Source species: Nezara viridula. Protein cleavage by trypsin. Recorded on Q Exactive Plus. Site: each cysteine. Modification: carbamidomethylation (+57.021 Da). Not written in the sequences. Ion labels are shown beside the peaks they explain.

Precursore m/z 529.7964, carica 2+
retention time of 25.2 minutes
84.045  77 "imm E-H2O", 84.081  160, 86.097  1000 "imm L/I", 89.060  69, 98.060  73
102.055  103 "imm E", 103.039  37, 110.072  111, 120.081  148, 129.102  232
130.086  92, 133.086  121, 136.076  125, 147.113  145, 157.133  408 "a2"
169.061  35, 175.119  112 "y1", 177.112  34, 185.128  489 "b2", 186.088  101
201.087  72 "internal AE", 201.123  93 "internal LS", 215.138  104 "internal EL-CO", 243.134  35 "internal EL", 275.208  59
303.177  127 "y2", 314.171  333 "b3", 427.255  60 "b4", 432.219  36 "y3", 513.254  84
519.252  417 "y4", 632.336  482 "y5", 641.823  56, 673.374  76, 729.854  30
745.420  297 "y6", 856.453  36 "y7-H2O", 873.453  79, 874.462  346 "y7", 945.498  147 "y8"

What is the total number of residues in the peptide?
9 residues.

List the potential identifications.
  LAELLSEQR - 99%

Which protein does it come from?
Matrin-type domain-containing protein (NEZAVI_LOCUS12281, A0A9P0HJE9), residues 329 to 337.

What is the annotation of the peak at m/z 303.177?
m/z 303.177, ion y2, the last 2 residues (QR), charge 1+.

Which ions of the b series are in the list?
b2, b3 and b4.